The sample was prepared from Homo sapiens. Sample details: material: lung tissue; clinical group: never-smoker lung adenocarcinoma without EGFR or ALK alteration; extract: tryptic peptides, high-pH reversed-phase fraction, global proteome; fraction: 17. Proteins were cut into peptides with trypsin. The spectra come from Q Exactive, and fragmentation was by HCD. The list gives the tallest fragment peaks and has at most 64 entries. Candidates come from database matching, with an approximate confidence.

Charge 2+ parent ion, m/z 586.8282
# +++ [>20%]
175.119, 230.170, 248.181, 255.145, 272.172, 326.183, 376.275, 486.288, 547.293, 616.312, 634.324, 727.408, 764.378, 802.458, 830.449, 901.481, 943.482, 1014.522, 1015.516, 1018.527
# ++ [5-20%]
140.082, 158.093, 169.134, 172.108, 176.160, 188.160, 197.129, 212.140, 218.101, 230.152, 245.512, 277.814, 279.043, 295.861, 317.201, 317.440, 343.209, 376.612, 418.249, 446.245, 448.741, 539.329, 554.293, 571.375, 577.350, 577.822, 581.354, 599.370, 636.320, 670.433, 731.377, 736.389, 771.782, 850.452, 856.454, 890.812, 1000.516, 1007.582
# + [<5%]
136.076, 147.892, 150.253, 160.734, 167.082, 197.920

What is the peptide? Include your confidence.
[TMT6plex]-SETSPVAPR - 99%

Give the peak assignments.
y1-NH3	158.093
int PV-CO	169.134
y1	175.119
int PV	197.129
cleaved tag	230.170
y2-NH3	255.145
y2	272.172
b1	317.201
y3-NH3	326.183
y3	343.209
a2	418.249
b2	446.245
y5	539.329
b3	547.293
precursor-H2O^2+	577.822
b4-H2O	616.312
b4	634.324
y7	727.408
b5	731.377
b6	830.449
y8	856.454
b7	901.481

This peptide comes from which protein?
Rap guanine nucleotide exchange factor 2 (RAPGEF2, Q9Y4G8), residues 1019 to 1027.

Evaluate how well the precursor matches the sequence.
The theoretical value, m/z 586.8273, yields a relative error of +1.6 ppm.